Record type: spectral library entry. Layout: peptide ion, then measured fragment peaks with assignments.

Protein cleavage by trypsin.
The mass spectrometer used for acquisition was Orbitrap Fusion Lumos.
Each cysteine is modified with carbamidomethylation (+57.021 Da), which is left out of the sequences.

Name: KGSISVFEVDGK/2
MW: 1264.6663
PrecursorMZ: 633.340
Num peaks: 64
101.107 3 a1
110.071 2
120.080 5 immonium F
129.102 34 y1-H2O
130.086 5 y1-NH3
141.102 2
147.113 9 y1
157.133 3
169.096 2 b2-NH3
173.128 2
175.118 2
185.128 3
186.124 11 b2
187.107 5 y2-NH3
204.134 34 y2
227.102 4
233.165 4
249.098 2
256.129 4 b3-NH3
260.196 4
261.160 3
273.155 3 b3
277.118 3 int. FE
283.140 2
284.126 6
301.150 3 y3-H2O
319.160 24 y3
341.222 2
355.160 2
358.246 6 a4
369.210 2 b4-NH3
373.170 3
374.155 5
376.185 3 int. VFE
386.240 4 b4
400.218 2 y4-H2O
418.228 12 y4
463.218 4 int. SVFE
491.215 2 int. FEVD
529.260 2 y5-H2O
544.347 2 a6
547.268 6 y5
554.337 2
572.344 5 b6
616.322 3
686.850 2
694.342 17 y6
719.413 4 b7
793.410 4 y7
830.451 3
848.452 11 b8
880.443 23 y8
910.399 2
929.504 2 b9-H2O
947.520 4 b9
967.468 3
993.523 2 y9
1062.546 14 b10
1063.534 7 y10-NH3
1080.564 11 y10
1119.567 6 b11
1137.578 24 y11
1247.651 14
1265.673 100 precursor
How sure: 0.99

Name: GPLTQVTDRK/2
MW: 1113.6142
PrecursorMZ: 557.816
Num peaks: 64
101.071 2 immonium Q
127.086 22 a2
129.102 11 y1-H2O
130.086 5 y1-NH3
136.076 64
147.113 14 y1
155.081 30 b2
185.165 4
213.160 2
230.114 2
240.170 4 a3
244.130 3
249.159 81
258.142 5
260.196 7
268.165 8 b3
269.113 4
275.170 3
277.154 38
297.110 3
298.110 4
303.213 10 y2
341.218 2 a4
351.200 5 b4-H2O
369.214 6 b4
369.692 3
418.239 3 y3
424.232 6 y7 2+
438.235 5
490.260 3
495.255 16
519.289 17 y4
529.305 10 y9 2+
535.290 3
539.334 4
540.317 8
548.808 10 precursor-H2O 2+
549.296 3 precursor-NH3 2+
563.281 4
606.333 2
618.357 20 y5
623.351 25
674.313 2
691.343 7
709.351 4
719.360 5
721.352 3
728.401 3 y6-H2O
729.388 5 y6-NH3
738.377 36
746.414 26 y6
812.418 2 b8
819.433 4
820.420 7
829.452 2 y7-H2O
830.430 3 y7-NH3
832.442 3
837.445 100
847.461 45 y7
942.522 3
950.530 37
960.545 19 y8
968.490 2
986.512 3
How sure: 0.99